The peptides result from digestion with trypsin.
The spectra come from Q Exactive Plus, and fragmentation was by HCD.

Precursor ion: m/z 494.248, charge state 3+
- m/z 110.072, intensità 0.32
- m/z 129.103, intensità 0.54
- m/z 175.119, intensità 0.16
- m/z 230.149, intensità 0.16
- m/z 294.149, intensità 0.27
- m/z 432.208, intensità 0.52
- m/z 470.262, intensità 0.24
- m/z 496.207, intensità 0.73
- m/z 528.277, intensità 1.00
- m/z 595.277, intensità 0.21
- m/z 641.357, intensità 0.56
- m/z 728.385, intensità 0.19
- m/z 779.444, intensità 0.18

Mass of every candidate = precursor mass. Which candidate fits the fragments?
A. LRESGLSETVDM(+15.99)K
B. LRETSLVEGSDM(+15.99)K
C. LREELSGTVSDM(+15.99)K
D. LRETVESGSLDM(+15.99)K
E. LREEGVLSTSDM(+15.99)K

Final answer: C, LREELSGTVSDM(+15.99)K. Matching b and y ions: 1 for A, 2 for B, 6 for C, 2 for D and 3 for E.

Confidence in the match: confident
Interpreted peaks: y1-H2O 129.10, y2-CH4SO 230.15, y2 294.15, y4-CH4SO 432.21, y4 496.21, b4 528.28, y5 595.28, b5 641.36, b6 728.39